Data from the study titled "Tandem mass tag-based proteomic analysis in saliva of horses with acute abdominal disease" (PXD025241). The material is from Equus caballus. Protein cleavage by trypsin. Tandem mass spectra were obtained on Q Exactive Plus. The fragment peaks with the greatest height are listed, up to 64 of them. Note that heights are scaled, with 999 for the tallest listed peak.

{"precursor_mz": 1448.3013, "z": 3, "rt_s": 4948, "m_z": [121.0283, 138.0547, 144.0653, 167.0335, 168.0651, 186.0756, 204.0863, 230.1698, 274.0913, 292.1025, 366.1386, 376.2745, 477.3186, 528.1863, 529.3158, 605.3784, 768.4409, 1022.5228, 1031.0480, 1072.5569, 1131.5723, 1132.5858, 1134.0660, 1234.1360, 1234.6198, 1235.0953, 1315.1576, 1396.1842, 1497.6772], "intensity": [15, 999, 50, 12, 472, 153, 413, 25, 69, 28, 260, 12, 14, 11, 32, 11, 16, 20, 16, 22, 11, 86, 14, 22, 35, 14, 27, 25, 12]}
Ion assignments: HexNAc fragment (138.0547) | HexNAc fragment (144.0653) | HexNAc-2H2O (168.0651) | HexNAc-H2O (186.0756) | HexNAc (204.0863) | intact tag (230.1698) | HexHexNAc (366.1386) | y1 (376.2745) | y2 (477.3186) | Hex2HexNAc (528.1863) | b3 (529.3158) | y3 (605.3784) | y4 (768.4409) | Y0 2+ (1031.0480) | y7 (1131.5723) | Y1 2+ (1132.5858) | Y3 2+ (1315.1576) | Y4 2+ (1396.1842)
Best hit: [TMT6plex]-ALDNSSLYAEYQTK[TMT6plex] plus an N-glycan near 2280 Da; its composition is open, taking the precursor as the M+2 isotope peak, probability 0.90